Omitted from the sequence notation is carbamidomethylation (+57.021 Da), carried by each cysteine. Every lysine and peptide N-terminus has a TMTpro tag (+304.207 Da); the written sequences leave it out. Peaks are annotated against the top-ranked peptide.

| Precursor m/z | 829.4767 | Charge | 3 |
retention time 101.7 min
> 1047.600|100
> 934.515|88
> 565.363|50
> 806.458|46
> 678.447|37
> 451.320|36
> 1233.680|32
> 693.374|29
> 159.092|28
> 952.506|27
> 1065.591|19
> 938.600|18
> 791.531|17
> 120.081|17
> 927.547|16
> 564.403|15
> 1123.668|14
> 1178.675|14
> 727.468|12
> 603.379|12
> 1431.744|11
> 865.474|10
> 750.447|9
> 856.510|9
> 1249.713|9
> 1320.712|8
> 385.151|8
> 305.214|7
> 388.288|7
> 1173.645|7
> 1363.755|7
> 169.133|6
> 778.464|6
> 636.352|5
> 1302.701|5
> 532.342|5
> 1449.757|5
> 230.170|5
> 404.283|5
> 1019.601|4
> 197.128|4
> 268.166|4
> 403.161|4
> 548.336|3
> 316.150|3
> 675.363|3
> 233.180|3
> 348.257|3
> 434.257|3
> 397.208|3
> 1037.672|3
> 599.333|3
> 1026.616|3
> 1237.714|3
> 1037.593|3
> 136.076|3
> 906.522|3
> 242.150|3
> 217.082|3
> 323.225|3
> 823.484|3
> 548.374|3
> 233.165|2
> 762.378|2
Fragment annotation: 451.320 = y1 +K, 565.363 = y2 +N, 678.447 = y3 +I, 791.531 = y4 +L, 938.600 = y5 +F, 1037.672 = y6 +V, 434.257 = b1 +E, 636.352 = b3 +TT, 693.374 = b4 +G, 806.458 = b5 +I, 934.515 = b6 +Q, 1047.600 = b7 +I, 1233.680 = b8 +W, 1320.712 = b9 +S, 1449.757 = b10 +E, 548.336 = y2-17, 675.363 = b4-18, 1302.701 = b9-18, 1431.744 = b10-18, 778.464 = a5, 906.522 = a6, 1019.601 = a7, 217.082 = internal-SE, 242.150 = internal-IQ, 316.150 = internal-SEV, 385.151 = internal-WSE-18, 403.161 = internal-WSE, 120.081 = F immonium, 159.092 = W immonium, 305.214 = tag ion
First choice: ETTGIQIWSEVFLINK, 0.99
Calculated monoisotopic mass: 2485.4078 Da
Precursor error: +0.2 ppm
Share of listed intensity explained: 70%
Measured neutral mass: 2485.408 Da

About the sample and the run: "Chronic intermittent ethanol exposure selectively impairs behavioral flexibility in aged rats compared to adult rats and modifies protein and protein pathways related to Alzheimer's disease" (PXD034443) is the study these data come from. The analysed material came from Rattus norvegicus. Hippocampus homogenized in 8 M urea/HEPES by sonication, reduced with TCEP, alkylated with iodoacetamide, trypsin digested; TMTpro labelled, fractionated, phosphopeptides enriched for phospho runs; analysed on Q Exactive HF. The sample: material: hippocampus; time: aged (70 weeks old at start); tmt mix: ethanol gavage and water gavage rats; fraction: 14. enzyme=trypsin. Mass spectrometer used: Q Exactive HF.